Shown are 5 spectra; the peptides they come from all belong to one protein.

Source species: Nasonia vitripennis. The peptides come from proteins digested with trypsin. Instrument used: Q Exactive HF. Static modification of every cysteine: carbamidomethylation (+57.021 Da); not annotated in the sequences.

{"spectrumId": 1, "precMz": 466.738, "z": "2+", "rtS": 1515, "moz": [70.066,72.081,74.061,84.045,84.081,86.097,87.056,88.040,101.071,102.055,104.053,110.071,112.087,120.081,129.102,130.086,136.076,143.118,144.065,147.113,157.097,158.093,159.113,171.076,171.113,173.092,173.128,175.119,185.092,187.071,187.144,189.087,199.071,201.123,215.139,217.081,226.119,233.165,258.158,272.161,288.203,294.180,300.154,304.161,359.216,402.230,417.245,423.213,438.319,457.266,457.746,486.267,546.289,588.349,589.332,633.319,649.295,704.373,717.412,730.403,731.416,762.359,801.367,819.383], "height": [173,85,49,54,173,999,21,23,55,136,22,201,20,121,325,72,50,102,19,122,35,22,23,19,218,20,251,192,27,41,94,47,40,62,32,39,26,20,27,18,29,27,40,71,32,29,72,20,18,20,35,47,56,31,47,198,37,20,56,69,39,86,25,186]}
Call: LGESEIER
Est. probability: 0.99
Other candidates: none in contention
Marked peaks: imm. E-H2O 84.045; imm. L/I 86.097; imm. E 102.055; imm. R-NH3 112.087; a2 143.118; y1-NH3 158.093; b2 171.113; y1 175.119; internal GE 187.071; internal ES-CO 189.087; internal ES-H2O 199.071; internal ES 217.081; a3 272.161; b3 300.154; y2 304.161; y3 417.245; y4 546.289; y5 633.319; y6 762.359; y7-H2O 801.367; y7 819.383

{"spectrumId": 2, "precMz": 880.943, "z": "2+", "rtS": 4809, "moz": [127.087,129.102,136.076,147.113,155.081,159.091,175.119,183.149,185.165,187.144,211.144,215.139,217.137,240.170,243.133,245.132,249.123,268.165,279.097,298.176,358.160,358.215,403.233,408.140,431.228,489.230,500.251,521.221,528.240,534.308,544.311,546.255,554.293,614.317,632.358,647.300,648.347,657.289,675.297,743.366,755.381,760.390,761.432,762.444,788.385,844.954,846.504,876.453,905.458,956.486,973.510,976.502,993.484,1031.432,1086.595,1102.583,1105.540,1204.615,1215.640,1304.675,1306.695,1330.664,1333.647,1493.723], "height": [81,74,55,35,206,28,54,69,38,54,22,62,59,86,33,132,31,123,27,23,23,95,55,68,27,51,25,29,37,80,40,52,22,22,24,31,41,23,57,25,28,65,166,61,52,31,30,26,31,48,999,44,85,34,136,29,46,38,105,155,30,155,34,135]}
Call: GPIYDEIPDLNPVYR
Est. probability: 0.99
Other candidates: none in contention
Marked peaks: a2 127.087; imm. Y 136.076; b2 155.081; y1 175.119; internal PI-CO 183.149; internal PI 211.144; internal EI-CO 215.139; a3 240.170; internal EI 243.133; b3 268.165; internal YD 279.097; internal DEI 358.160; a4 403.233; internal YDE 408.140; b4 431.228; internal IYDE 521.221; b5-H2O 528.240; y4 534.308; b5 546.255; a6 647.300; y5 648.347; b6-H2O 657.289; b6 675.297; a7 760.390; y6 761.432; b7 788.385; y7 876.453; y8-NH3 956.486; y8 973.510; y9 1086.595; y10 1215.640; y11 1330.664; y12 1493.723

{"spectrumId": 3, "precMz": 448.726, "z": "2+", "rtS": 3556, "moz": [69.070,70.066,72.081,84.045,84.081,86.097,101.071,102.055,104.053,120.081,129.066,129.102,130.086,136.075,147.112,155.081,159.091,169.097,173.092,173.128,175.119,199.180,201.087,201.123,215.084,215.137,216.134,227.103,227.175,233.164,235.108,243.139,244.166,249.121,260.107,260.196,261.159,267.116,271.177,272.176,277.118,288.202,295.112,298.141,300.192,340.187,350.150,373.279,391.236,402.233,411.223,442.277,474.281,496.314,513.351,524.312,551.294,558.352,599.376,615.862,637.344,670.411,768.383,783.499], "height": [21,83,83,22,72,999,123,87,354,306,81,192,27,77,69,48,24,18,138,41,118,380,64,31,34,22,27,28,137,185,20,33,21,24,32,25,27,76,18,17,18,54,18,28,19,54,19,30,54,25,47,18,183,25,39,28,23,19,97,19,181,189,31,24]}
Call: GAMYWLR
Est. probability: 0.99
Other candidates: none in contention
Marked peaks: imm. L/I 86.097; a2 101.071; imm. M 104.053; b2 129.066; imm. Y 136.075; imm. W 159.091; y1 175.119; b3 260.107; internal MY-CO 267.116; y2-NH3 271.177; y2 288.202; internal MY 295.112; internal YW 350.150; y3 474.281; y4 637.344; y5 768.383
Probable second peptide in the scan: IIAPELLK, 2+, precursor 448.79. Ions: y1 147.112; b2 227.175; y2 260.196; y3 373.279; y5 599.376; y6 670.411; y7 783.499

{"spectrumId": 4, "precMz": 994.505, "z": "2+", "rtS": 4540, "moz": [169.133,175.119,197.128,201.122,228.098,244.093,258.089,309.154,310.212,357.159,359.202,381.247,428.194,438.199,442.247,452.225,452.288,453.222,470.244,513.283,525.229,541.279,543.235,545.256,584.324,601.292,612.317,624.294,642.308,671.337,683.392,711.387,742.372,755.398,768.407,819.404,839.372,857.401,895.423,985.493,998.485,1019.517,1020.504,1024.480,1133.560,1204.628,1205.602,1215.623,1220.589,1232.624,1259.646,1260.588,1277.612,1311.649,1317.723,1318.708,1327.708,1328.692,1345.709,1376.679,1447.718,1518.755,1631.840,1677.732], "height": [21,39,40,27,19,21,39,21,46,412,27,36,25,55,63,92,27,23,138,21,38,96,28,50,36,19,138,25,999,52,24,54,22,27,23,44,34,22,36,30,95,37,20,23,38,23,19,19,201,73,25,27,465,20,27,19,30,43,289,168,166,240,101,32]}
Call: CPVIAAVGPVENLTDYNR
Est. probability: 0.90
Other candidates: none in contention
Marked peaks: internal PV-CO 169.133; y1 175.119; internal PV 197.128; internal EN 244.093; b2 258.089; internal PVI 310.212; b3 357.159; internal PVIA 381.247; a4 442.247; y3 452.225; internal PVIAA 452.288; b4 470.244; a5 513.283; b5 541.279; a6 584.324; b6 612.317; a7 683.392; b7 711.387; b8 768.407; y7 895.423; precursor-H2O++ 985.493; y10 1220.589; y11-NH3 1260.588; y11 1277.612; y12 1376.679; y13 1447.718; y14 1518.755; y15 1631.840

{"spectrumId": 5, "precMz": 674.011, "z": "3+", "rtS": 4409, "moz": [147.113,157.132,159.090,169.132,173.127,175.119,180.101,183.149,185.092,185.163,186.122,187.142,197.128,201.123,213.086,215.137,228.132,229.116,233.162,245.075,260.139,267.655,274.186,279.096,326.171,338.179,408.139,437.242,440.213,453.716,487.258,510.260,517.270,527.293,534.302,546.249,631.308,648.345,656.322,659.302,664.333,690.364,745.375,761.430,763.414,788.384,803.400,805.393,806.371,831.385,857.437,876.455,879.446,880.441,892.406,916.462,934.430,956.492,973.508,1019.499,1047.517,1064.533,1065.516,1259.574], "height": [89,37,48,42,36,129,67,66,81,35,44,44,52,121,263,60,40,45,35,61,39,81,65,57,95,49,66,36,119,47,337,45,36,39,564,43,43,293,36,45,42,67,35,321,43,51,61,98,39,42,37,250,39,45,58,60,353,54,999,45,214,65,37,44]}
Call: MKGPIYDEIPDLNPVYR
Est. probability: 0.99
Other candidates: none in contention
Marked peaks: internal PV-CO 169.132; y1 175.119; internal PD-CO 185.092; internal KG 186.122; internal PV 197.128; internal DL-CO 201.123; internal PD 213.086; internal LN 228.132; internal DL 229.116; internal DE 245.075; b2 260.139; y4++ 267.655; internal YD 279.096; internal IPD 326.171; y2 338.179; internal YDE 408.139; internal PDLN 440.213; y8++ 487.258; y4 534.302; y5 648.345; b6 690.364; y6 761.430; b7 805.393; y7 876.455; b8 934.430; y8 973.508; b9 1047.517

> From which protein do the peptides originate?
Mitochondrial-processing peptidase subunit beta (100115333, A0A7M6UG10).

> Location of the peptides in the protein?
LGESEIER (153-160), MKGPIYDEIPDLNPVYR (250-266), GPIYDEIPDLNPVYR (252-266), CPVIAAVGPVENLTDYNR (450-467), GAMYWLR (470-476).

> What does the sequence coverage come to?
Residue count: 50 covered of 477 total (10%).